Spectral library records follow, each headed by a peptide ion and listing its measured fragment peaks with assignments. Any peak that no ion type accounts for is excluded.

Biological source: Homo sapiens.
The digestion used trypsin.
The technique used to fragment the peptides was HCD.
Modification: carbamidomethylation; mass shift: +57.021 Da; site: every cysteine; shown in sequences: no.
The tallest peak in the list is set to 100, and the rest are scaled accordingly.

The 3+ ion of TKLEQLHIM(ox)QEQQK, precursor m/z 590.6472
129.102 100 y_1-18
147.113 11 y_1
212.139 6 b_2-18
230.150 33 b_2
343.234 13 b_3
371.192 12 int LEQ
556.964 20 y_13^3
569.311 12 prec-64^3
584.642 12 prec-18^3
640.825 5 y_10-18^2
649.829 6 y_10^2
660.328 12 y_5
682.352 5 y_11-64^2
705.345 5 y_11-18^2
714.350 25 y_11^2
738.893 33 y_12-64^2
743.367 5 y_6-64
748.380 5 b_12^2
770.893 92 y_12^2
807.366 6 y_6
Estimated probability: 0.99

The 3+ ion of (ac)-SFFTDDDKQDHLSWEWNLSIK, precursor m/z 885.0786
159.091 12 W immonium
249.122 100 a_2
259.107 24 b_2-18
260.197 6 y_2
277.117 36 b_2
347.228 17 y_3
460.310 6 y_4
760.430 14 y_6
889.477 13 y_7
892.443 12 y_14^2
1007.478 6 y_16^2
1040.447 6 b_16^2
1075.562 16 y_8
1106.531 11 y_18-18^2
1115.526 26 y_18^2
1162.591 27 y_9
1180.045 11 y_19-18^2
1189.063 20 y_19^2
1189.563 33 y_19^2 13C
1275.662 11 y_10
Estimated probability: 0.99

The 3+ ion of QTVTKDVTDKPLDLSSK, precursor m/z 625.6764
147.113 8 y_1
212.103 6 b_2-18
230.114 8 b_2
234.145 8 y_2
244.130 10 int KD
321.178 9 y_3
326.174 12 int PLD
380.217 18 y_7^2
434.263 24 y_4
549.292 10 y_5
549.793 10 b_10-18^2
550.295 12 b_10-18^2 13C
601.842 12 y_11^2
619.674 55 prec-18^3
620.004 100 prec-17^3
656.327 11 b_6-17
659.350 8 y_12^2
662.372 8 y_6
723.399 8 y_13^2
755.394 6 b_7-17
759.427 70 y_7
773.919 7 y_14^2
823.456 12 y_15^2
873.982 8 y_16^2
971.465 11 b_9-17
Estimated probability: 0.99

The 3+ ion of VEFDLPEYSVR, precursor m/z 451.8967
102.055 31 E immonium
120.081 100 F immonium
136.076 69 Y immonium
158.092 8 y_1-17
175.119 50 y_1
199.109 15 int PE-28
201.123 49 a_2
227.101 23 int PE
229.118 59 b_2
257.160 11 y_2-17
263.102 19 int FD
274.187 9 y_2
361.219 44 y_3
366.687 18 y_6-18^2
374.134 12 int EFD-18
375.692 37 y_6^2
392.143 19 int EFD
491.214 21 b_4
505.229 11 int EFDL
507.254 8 y_4-17
524.283 98 y_4
576.298 12 a_5
604.294 10 b_5
635.314 28 y_5-18
653.325 55 y_5
750.377 43 y_6
Estimated probability: 0.99

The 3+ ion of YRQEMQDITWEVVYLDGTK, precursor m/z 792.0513
101.072 12 Q immonium
104.053 11 M immonium
129.103 24 y_1-18
136.076 22 Y immonium
147.113 15 y_1
159.092 99 W immonium
201.124 20 int DI-28
229.119 11 int DI
244.093 11 int QD
260.140 20 int TW-28
288.135 25 int TW
305.182 37 y_3
316.130 23 int WE
417.178 17 int TWE
420.210 33 y_4
476.204 26 b_7^2
533.294 34 y_5
574.263 11 b_9-18^2
577.273 17 b_4
583.269 28 b_9^2
667.305 19 b_10-18^2
696.357 87 y_6
708.314 20 b_5
795.426 83 y_7
836.373 21 b_6
894.495 75 y_8
951.400 100 b_7
1023.537 64 y_9
1064.484 36 b_8
1147.522 35 b_9-18
1165.532 45 b_9
1209.617 32 y_10
1310.667 26 y_11
1351.603 12 b_10
Estimated probability: 0.99